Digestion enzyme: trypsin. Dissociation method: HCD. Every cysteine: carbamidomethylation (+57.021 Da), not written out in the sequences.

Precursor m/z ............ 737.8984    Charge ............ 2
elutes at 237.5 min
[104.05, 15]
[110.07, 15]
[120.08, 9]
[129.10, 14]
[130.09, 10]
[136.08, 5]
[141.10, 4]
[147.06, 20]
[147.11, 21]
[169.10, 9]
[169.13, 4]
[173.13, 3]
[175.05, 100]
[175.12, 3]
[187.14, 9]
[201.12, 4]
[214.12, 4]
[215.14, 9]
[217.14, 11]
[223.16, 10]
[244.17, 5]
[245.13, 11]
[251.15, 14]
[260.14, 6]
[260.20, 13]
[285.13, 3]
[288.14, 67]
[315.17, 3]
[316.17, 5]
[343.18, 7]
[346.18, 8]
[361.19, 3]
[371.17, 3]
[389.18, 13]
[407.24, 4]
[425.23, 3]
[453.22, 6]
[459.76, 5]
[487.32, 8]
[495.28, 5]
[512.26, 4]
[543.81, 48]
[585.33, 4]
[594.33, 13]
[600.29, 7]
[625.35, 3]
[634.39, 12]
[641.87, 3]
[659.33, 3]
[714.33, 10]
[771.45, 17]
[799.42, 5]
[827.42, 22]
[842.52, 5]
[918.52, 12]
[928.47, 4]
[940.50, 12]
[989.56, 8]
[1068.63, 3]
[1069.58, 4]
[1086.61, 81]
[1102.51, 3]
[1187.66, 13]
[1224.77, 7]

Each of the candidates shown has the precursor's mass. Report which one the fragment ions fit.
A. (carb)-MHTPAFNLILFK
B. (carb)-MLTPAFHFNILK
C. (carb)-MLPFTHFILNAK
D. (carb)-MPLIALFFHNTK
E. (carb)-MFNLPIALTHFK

Answer: B ((carb)-MLTPAFHFNILK). Matched fragment ions of the b and y series: 2 for A, 17 for B, 5 for C, 2 for D and 2 for E.

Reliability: 0.99
Ion assignments: 147.11 = y1+ | 260.20 = y2+ | 487.32 = y4+ | 634.39 = y5+ | 771.45 = y6+ | 918.52 = y7+ | 459.76 = y7++ | 989.56 = y8+ | 495.28 = y8++ | 1086.61 = y9+ | 543.81 = y9++ | 1187.66 = y10+ | 594.33 = y10++ | 175.05 = b1+ | 288.14 = b2+ | 389.18 = b3+ | 1102.51 = b9+ | 129.10 = y1-H2O+ | 130.09 = y1-NH3+ | 1069.58 = y9-NH3+ | 585.33 = y10-H2O++ | 641.87 = y11-H2O++ | 371.17 = b3-H2O+ | 147.06 = a1+ | 260.14 = a2+ | 361.19 = a3+ | 141.10 = internal PA-CO | 169.10 = internal PA | 187.14 = internal LT-CO | 215.14 = internal LT | 285.13 = internal FH | 316.17 = internal PAF | 453.22 = internal PAFH | 512.26 = internal HFNI | 600.29 = internal PAFHF | 714.33 = internal PAFHFN | 104.05 = M immonium | 110.07 = H immonium | 120.08 = F immonium